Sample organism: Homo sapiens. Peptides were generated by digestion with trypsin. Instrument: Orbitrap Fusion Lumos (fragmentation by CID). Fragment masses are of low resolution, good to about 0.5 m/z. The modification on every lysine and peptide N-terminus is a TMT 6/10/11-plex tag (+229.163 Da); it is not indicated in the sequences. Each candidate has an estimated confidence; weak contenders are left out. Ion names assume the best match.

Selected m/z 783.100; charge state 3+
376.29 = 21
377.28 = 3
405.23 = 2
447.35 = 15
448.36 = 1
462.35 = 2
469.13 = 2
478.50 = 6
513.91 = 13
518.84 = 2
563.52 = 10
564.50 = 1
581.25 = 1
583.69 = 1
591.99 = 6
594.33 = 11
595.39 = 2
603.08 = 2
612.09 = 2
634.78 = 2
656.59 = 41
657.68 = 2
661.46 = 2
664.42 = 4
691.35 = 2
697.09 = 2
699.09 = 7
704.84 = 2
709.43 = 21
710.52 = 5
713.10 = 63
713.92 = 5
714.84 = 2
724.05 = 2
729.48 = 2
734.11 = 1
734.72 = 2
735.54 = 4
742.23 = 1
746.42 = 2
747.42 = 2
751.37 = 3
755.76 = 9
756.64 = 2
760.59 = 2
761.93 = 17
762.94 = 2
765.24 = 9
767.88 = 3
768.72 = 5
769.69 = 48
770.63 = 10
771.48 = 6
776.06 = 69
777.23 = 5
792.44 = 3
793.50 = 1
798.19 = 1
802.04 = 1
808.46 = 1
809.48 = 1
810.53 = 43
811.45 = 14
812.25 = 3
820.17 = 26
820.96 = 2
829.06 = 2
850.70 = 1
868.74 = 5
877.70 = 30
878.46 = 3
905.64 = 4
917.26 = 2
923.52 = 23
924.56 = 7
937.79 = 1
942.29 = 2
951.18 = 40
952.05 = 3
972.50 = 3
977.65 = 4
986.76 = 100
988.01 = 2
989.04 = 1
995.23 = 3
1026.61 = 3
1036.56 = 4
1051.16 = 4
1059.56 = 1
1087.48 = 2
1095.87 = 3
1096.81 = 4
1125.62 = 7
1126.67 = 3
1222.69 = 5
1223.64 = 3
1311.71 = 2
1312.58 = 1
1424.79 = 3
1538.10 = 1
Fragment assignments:
* 376.29 = y1
* 447.35 = y2
* 594.33 = y3
* 709.43 = y4
* 810.53 = y5
* 923.52 = y6
* 1036.56 = y7
* 1222.69 = y9
* 697.09 = y11(2+)
* 1026.61 = b7
* 513.91 = b7(2+)
* 1125.62 = b8
* 563.52 = b8(2+)
* 591.99 = b9(2+)
* 1311.71 = b10
* 656.59 = b10(2+)
* 1424.79 = b11
* 713.10 = b11(2+)
* 769.69 = b12(2+)
* 820.17 = b13(2+)
* 877.70 = b14(2+)
* 951.18 = b15(2+)
* 986.76 = b16(2+)
* 691.35 = y4-H2O
* 792.44 = y5-H2O
* 760.59 = b12-H2O(2+)
* 977.65 = b16-H2O(2+)
* 377.28 = y1+i
* 448.36 = y2+i
* 595.39 = y3+i
* 710.52 = y4+i
* 793.50 = y5-H2O+i
* 811.45 = y5+i
* 924.56 = y6+i
* 1126.67 = b8+i
* 1223.64 = y9+i
* 1312.58 = b10+i
Best match: HLAEQFAVGEIITDM[Oxidation]AK
Confidence: very strong
Modified residues: oxidation on M15; Elemental formula: C99[13C]8H173N23[15N]2O31S; Monoisotopic mass: 2346.2659 Da; Matched intensity: 69%; Bond coverage: 11 of 16; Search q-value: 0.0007; Stretches of unproven order: H1-F6